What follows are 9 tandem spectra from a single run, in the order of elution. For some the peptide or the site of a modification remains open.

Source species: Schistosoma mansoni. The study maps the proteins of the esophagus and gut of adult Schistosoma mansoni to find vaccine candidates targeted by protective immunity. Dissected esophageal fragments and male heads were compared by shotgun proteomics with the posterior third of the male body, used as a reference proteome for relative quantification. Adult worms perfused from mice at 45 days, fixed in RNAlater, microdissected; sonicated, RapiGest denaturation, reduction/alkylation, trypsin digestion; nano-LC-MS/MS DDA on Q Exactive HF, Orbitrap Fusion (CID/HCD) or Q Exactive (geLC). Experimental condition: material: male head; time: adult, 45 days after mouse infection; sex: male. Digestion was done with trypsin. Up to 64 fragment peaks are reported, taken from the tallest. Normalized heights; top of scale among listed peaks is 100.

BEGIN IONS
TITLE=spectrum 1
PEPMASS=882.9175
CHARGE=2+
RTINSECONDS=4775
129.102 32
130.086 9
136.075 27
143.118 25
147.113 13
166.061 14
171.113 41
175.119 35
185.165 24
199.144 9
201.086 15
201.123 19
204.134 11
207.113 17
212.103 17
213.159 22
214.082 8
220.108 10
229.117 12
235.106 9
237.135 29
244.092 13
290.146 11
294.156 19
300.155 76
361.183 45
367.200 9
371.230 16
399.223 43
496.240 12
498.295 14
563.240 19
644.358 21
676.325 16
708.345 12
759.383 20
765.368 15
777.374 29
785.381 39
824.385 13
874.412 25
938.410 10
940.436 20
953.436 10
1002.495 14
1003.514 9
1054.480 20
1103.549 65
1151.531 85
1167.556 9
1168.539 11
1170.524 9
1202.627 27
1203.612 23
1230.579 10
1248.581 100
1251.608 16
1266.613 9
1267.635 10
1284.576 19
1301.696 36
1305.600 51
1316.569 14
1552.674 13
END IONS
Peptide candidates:
1) VLSC[+57.0215]GPPNYTLSN[+0.9840]GER (prob. 0.98)
Mods: carbamidomethylation on C4 and deamidation on N13
Precursor mass error: +3.2 ppm
Bonds covered: 11 of 15
Neutral mass: 1763.820 Da
Order not shown by the fragments: V1-L2, S3-C4, S12-N13, G14-E15
Annotated peaks:
| m/z | ion |
|---|---|
| 175.119 | y1 |
| 361.183 | y3 |
| 563.240 | y5 |
| 676.325 | y6 |
| 777.374 | y7 |
| 940.436 | y8 |
| 1054.480 | y9 |
| 1151.531 | y10 |
| 1248.581 | y11 |
| 1305.600 | y12 |
| 1552.674 | y14 |
| 213.159 | b2 |
| 1230.579 | y11-H2O |
| 185.165 | a2 |
| 136.075 | imm. Y |

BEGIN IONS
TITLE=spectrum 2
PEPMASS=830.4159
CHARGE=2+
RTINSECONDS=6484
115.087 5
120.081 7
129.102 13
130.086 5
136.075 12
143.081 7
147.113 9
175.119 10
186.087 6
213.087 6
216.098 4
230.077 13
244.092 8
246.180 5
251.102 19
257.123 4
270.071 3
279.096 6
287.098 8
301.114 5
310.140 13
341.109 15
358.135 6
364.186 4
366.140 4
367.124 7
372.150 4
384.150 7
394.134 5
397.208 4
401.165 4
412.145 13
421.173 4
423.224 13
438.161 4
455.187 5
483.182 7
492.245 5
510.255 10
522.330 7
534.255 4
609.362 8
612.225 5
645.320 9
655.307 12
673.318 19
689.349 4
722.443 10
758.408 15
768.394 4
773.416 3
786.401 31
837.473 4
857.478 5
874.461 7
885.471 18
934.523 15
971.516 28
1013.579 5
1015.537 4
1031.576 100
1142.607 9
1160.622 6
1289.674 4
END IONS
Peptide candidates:
1) AANN[+0.9840]GAEPPDLSYIVK (prob. 0.85)
2) AAN[+0.9840]NGAEPPDLSYIVK (prob. 0.10)
Mods: deamidation on N4
Precursor mass error: +1.3 ppm
Bonds covered: 12 of 15
Source protein: Cytochrome C1, putative (G4LZ24)
Organism: Schistosoma mansoni
Neutral mass: 1658.817 Da
Order not shown by the fragments: G5-A6, Y13-I14
Annotated peaks under the best match:
| m/z | ion |
|---|---|
| 147.113 | y1 |
| 246.180 | y2 |
| 522.330 | y4 |
| 609.362 | y5 |
| 722.443 | y6 |
| 837.473 | y7 |
| 934.523 | y8 |
| 1031.576 | y9 |
| 1160.622 | y10 |
| 143.081 | b2 |
| 257.123 | b3 |
| 372.150 | b4 |
| 129.102 | y1-H2O |
| 130.086 | y1-NH3 |
| 1013.579 | y9-H2O |
| 1142.607 | y10-H2O |
| 412.145 | b5-NH3 |
| 483.182 | b6-NH3 |
| 612.225 | b7-NH3 |
| 115.087 | a2 |
| 244.092 | int. N[+0.9840]GA |
| 287.098 | int. NN[+0.9840]G |
| 301.114 | int. ANN[+0.9840] |
| 310.140 | int. PPD |
| 358.135 | int. ANN[+0.9840]G |
| 364.186 | int. LSY |
| 423.224 | int. PPDL |
| 510.255 | int. PPDLS |
| 673.318 | int. PPDLSY |
| 689.349 | int. PDLSYI |
| 136.075 | imm. Y |

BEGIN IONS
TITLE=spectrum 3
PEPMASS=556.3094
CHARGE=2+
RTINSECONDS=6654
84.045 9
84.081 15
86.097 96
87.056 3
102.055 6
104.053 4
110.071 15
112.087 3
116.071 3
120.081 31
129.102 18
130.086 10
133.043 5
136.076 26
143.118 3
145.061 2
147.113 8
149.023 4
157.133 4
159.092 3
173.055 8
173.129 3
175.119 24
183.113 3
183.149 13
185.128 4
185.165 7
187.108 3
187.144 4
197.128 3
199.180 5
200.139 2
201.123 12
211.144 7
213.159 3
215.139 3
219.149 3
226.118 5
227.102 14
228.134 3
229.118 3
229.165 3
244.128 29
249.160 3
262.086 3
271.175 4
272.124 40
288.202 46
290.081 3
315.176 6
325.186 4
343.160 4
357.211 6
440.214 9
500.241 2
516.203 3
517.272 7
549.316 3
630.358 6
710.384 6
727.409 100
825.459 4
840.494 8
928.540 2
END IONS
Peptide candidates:
1) N[+0.9840]GVIPINDLR (prob. 0.98)
Mods: deamidation on N1
Precursor mass error: +0.8 ppm
Bonds covered: 7 of 9
Neutral mass: 1110.604 Da
Order not shown by the fragments: N1-G2, N7-D8
Annotated peaks:
| m/z | ion |
|---|---|
| 175.119 | y1 |
| 288.202 | y2 |
| 517.272 | y4 |
| 630.358 | y5 |
| 727.409 | y6 |
| 840.494 | y7 |
| 173.055 | b2 |
| 272.124 | b3 |
| 271.175 | y2-NH3 |
| 500.241 | y4-NH3 |
| 710.384 | y6-NH3 |
| 145.061 | a2 |
| 244.128 | a3 |
| 183.149 | int. IP-CO |
| 185.165 | int. VI-CO |
| 200.139 | int. IN-CO |
| 201.123 | int. DL-CO |
| 211.144 | int. IP |
| 213.159 | int. VI |
| 228.134 | int. IN |
| 229.118 | int. DL |
| 325.186 | int. PIN |
| 343.160 | int. IND |
| 440.214 | int. PIND |
| 86.097 | imm. L/I |
| 87.056 | imm. N |
| 112.087 | imm. R-NH3 |

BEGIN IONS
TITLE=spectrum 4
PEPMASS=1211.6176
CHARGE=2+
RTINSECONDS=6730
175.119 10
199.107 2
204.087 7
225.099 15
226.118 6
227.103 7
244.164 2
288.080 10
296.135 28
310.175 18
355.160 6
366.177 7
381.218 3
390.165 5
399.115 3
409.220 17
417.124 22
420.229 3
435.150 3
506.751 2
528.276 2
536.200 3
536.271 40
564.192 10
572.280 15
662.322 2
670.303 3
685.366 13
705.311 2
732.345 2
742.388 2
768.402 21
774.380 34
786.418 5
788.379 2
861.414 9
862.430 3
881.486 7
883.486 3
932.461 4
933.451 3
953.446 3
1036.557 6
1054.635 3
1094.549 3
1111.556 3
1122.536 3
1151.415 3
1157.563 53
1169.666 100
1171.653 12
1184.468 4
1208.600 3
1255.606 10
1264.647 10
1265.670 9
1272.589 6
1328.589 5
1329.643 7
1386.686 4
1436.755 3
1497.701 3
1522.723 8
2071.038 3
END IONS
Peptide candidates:
1) SHALYLTIHLDPQASPQEC[+57.0215]LK at M+1 (prob. 0.99)
Mods: carbamidomethylation on C19
Bonds covered: 14 of 20
Neutral mass: 2421.221 Da (M+1 peak)
Order not shown by the fragments: S1-H2, P12-Q13, P16-E18, C19-K21
Annotated peaks:
| m/z | ion |
|---|---|
| 420.229 | y3 |
| 774.380 | y6 |
| 861.414 | y7 |
| 932.461 | y8 |
| 1157.563 | y10 |
| 1272.589 | y11 |
| 1522.723 | y13 |
| 225.099 | b2 |
| 296.135 | b3 |
| 409.220 | b4 |
| 572.280 | b5 |
| 685.366 | b6 |
| 786.418 | b7 |
| 1036.557 | b9 |
| 768.402 | b7-H2O |
| 881.486 | b8-H2O |
| 226.118 | int. PQ |
| 355.160 | int. PQE |
| 366.177 | int. HLD |

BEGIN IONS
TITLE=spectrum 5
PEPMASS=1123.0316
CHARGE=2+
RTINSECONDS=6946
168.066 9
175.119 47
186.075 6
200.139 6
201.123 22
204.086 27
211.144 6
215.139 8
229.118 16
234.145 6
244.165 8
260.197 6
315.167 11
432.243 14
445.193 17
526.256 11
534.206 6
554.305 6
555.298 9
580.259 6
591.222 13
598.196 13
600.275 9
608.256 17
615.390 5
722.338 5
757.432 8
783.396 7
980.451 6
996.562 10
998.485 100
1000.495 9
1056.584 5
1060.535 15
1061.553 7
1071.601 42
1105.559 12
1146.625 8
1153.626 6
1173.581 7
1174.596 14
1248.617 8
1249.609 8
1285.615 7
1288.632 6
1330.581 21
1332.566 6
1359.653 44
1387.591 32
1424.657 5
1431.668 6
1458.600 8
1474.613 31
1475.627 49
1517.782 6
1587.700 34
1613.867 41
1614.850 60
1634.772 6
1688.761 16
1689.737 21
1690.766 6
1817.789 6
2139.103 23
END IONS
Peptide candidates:
1) KADIQTLSGPNEFNEFYDR at M+1 (prob. 0.95)
2) KADIQ[+0.9840]TLSGPNEFNEFYDR (prob. 0.05)
Mods: none
Bonds covered: 9 of 18
Source protein: Putative splicing factor 3a (A0A3Q0KBM9)
Organism: Schistosoma mansoni
Neutral mass: 2244.049 Da (M+1 peak)
Order not shown by the fragments: K1-A2, I4-Q5, P10-E15, F16-D18
Annotated peaks under the best match:
| m/z | ion |
|---|---|
| 175.119 | y1 |
| 600.275 | y4 |
| 1330.581 | y10 |
| 1387.591 | y11 |
| 1474.613 | y12 |
| 1587.700 | y13 |
| 1688.761 | y14 |
| 200.139 | b2 |
| 315.167 | b3 |
| 608.256 | y9-H2O^2+ |
| 1475.627 | y12 M+1 |

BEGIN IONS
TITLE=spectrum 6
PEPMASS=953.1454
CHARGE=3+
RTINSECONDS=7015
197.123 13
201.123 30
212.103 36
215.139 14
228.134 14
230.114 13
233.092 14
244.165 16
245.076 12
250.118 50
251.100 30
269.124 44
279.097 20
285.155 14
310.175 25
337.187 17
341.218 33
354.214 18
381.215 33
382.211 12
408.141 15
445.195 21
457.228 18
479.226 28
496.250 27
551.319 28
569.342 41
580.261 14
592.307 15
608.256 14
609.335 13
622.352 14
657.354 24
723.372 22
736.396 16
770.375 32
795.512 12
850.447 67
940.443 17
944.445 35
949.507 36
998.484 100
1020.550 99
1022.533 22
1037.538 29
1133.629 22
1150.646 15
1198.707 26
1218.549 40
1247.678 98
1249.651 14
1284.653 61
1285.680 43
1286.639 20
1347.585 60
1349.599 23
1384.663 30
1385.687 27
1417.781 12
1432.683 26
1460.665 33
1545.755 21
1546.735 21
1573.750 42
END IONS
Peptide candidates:
1) DYEINRPTNN[+0.9840]EILPTSYLHASSPPK (prob. 0.60)
2) DYEIN[+0.9840]RPTNNEILPTSYLHASSPPK (prob. 0.20)
3) DYEINRPTN[+0.9840]NEILPTSYLHASSPPK (prob. 0.10)
Neutral mass: 2856.414 Da
Annotated peaks under the best match:
| m/z | ion |
|---|---|
| 244.165 | y2 |
| 341.218 | y3 |
| 723.372 | y7 |
| 1284.653 | y12 |
| 279.097 | b2 |
| 408.141 | b3 |
| 1218.549 | b10 |
| 1347.585 | b11 |
| 1460.665 | b12 |
| 1573.750 | b13 |
| 251.100 | a2 |
| 1545.755 | a13 |

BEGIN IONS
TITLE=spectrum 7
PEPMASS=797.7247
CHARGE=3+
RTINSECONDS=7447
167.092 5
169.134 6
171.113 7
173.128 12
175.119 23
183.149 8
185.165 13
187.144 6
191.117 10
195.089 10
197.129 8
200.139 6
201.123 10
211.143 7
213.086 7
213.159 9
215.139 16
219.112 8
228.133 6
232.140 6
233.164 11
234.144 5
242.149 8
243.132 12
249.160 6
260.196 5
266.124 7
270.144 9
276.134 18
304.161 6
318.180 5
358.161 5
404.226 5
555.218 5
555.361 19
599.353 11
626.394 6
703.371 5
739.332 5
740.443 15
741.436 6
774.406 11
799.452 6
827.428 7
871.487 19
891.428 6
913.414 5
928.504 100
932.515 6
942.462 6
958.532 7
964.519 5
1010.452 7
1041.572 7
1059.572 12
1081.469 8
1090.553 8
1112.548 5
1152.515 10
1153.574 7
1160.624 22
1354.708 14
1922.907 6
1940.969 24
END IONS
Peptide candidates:
1) SSLYGPTEMAH[+57.0215]TTAIAAVEAASR (prob. 0.35)
Neutral mass: 2390.152 Da
Annotated peaks:
| m/z | ion |
|---|---|
| 175.119 | y1 |
| 404.226 | y4 |
| 703.371 | y7 |
| 774.406 | y8 |
| 958.532 | y10 |
| 1059.572 | y11 |
| 1160.624 | y12 |
| 1354.708 | y13 |
| 942.462 | y18^2+ |
| 1940.969 | y19 |
| 1041.572 | y11-H2O |
| 1922.907 | y19-H2O |
| 270.144 | b3-H2O |
| 242.149 | int. AAV |

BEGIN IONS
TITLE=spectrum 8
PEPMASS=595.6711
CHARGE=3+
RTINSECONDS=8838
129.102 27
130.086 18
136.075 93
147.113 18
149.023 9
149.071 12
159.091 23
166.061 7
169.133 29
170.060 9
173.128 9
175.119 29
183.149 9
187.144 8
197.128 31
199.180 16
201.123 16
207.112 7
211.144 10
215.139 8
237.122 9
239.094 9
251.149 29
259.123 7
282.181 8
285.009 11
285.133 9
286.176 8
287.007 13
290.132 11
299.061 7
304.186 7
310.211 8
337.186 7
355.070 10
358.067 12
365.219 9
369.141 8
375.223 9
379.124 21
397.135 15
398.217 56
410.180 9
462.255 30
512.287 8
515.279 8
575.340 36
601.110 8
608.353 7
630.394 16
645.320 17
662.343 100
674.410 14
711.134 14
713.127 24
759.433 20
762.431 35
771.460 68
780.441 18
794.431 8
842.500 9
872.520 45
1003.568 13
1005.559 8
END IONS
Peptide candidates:
1) IHFPLATYAPIISAE[+14.0157]K (prob. 0.85)
Mods: methylation on E15
Precursor mass error: +2.4 ppm
Bonds covered: 8 of 15
Source protein: Tubulin alpha chain (Q26444)
Organism: Schistosoma mansoni
Neutral mass: 1783.991 Da
Order not shown by the fragments: I1-H2, P4-L5, A6-T7, I11-E15
Annotated peaks:
| m/z | ion |
|---|---|
| 147.113 | y1 |
| 674.410 | y6 |
| 771.460 | y7 |
| 842.500 | y8 |
| 1005.559 | y9 |
| 512.287 | y14^3+ |
| 251.149 | b2 |
| 398.217 | b3 |
| 608.353 | b5 |
| 780.441 | b7 |
| 129.102 | y1-H2O |
| 130.086 | y1-NH3 |
| 762.431 | b7-H2O |
| 282.181 | int. PLA |
| 286.176 | int. LAT |
| 136.075 | imm. Y |

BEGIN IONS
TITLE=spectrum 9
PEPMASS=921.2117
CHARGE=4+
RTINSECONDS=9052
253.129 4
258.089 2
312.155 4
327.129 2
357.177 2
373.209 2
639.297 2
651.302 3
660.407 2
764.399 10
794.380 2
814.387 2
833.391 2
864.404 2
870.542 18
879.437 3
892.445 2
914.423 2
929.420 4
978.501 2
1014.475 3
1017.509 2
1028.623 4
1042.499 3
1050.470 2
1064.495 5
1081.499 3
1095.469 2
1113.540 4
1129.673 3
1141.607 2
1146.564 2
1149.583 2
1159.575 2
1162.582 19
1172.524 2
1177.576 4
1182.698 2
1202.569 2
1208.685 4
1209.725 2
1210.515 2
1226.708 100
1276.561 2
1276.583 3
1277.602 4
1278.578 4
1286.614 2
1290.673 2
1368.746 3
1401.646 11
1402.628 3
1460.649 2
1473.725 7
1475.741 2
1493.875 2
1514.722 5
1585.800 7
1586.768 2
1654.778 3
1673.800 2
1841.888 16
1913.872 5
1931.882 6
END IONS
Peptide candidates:
1) NTEKPLAYTHMDIASSN[+0.9840]GPC[+57.0215]PGIPTGTPILTLASR (prob. 0.70)
2) NTEKPLAYTHMDIASSNGPC[+57.0215]PGIPTGTPILTLASR at M+1 (prob. 0.05)
Neutral mass: 3680.818 Da
Annotated peaks under the best match:
| m/z | ion |
|---|---|
| 660.407 | y6 |
| 870.542 | y8 |
| 1028.623 | y10 |
| 1129.673 | y11 |
| 1226.708 | y12 |
| 1493.875 | y15 |
| 1286.614 | b11 |
| 1401.646 | b12 |
| 1514.722 | b13 |
| 1931.882 | b18 |
| 1208.685 | y12-H2O |
| 327.129 | b3-H2O |
| 1654.778 | b15-H2O |
| 929.420 | b17-NH3^2+ |
| 1913.872 | b18-H2O |
| 258.089 | int. PC[+57.0215] |
| 357.177 | int. PTGT |
| 373.209 | int. TLAS |